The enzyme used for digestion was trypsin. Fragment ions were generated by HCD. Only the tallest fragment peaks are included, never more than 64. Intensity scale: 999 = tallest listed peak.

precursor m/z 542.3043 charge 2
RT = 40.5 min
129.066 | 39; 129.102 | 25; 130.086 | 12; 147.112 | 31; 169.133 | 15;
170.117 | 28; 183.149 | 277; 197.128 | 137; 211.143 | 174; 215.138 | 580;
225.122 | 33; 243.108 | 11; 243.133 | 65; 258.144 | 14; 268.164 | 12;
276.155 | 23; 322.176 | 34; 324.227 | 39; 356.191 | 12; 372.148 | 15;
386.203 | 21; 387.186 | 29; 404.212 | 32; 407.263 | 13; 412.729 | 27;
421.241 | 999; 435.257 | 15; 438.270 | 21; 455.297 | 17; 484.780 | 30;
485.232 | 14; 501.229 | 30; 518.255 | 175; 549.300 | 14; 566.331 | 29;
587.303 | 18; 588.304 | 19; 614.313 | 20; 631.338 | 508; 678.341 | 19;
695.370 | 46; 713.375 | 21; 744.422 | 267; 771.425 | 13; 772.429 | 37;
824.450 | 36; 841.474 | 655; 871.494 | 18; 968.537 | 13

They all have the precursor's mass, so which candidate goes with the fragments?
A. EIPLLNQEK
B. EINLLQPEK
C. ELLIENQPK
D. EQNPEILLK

Choice A, EIPLLNQEK. Totals of matched b and y ions: 9 for A, 5 for B, 4 for C and 2 for D.

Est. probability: 99%
Peak annotations: {"y1-H2O": 129.102, "y1-NH3": 130.086, "y1": 147.112, "IP-CO internal": 183.149, "IP internal": 211.143, "a2": 215.138, "b2-H2O": 225.122, "NQ internal": 243.108, "b2": 243.133, "y2-H2O": 258.144, "y2": 276.155, "b3-H2O": 322.176, "IPL internal": 324.227, "LNQ internal": 356.191, "NQE internal": 372.148, "y3-H2O": 386.203, "y3-NH3": 387.186, "y3": 404.212, "y7-NH3^2": 412.729, "y7^2": 421.241, "b4-H2O": 435.257, "PLLN internal": 438.270, "LNQE internal": 485.232, "y4-NH3": 501.229, "y4": 518.255, "PLLNQ internal": 566.331, "y5-NH3": 614.313, "y5": 631.338, "PLLNQE internal": 695.370, "y6": 744.422, "y7-NH3": 824.450, "y7": 841.474}